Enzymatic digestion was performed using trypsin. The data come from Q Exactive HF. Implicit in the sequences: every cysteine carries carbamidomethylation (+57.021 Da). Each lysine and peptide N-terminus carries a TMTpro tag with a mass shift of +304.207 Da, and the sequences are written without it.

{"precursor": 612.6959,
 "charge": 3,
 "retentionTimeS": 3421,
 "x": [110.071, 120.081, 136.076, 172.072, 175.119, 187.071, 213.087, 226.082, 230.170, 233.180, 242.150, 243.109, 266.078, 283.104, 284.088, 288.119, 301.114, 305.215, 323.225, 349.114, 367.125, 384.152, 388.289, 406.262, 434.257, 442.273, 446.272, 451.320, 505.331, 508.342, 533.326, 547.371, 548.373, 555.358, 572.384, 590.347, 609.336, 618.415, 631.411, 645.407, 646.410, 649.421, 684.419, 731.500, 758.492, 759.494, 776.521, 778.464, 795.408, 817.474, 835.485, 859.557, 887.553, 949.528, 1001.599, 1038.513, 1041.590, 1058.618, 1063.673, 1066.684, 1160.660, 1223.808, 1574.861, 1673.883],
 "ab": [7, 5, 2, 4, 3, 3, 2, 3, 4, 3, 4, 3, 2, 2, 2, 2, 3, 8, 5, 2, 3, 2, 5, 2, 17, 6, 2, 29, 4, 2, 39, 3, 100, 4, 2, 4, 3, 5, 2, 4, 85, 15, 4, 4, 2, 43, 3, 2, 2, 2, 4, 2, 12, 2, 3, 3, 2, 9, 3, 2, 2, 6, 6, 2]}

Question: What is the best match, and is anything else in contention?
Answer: EVLLQNGETPK (confidence 0.99)

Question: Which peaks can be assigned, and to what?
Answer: 451.320 y1, 548.373 y2, 649.421 y3, 778.464 y4, 835.485 y5, 949.528 y6, 434.257 b1, 533.326 b2, 646.410 b3, 759.494 b4, 887.553 b5, 1001.599 b6, 1058.618 b7, 631.411 y3-H2O, 817.474 y5-H2O, 1041.590 b7-NH3, 406.262 a1, 505.331 a2, 618.415 a3, 731.500 a4, 859.557 a5, 172.072 internal NG, 187.071 internal GE, 242.150 internal LQ, 243.109 internal QN, 283.104 internal NGE-H2O, 288.119 internal GET, 301.114 internal NGE, 305.215 whole tag

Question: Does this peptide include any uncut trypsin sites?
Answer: No site was missed.

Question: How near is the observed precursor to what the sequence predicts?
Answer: Expected m/z 612.6956; deviation +0.5 ppm.

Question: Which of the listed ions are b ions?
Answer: b1, b2, b3, b4, b5, b6 and b7.

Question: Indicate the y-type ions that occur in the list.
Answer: y1, y2, y3, y4, y5 and y6.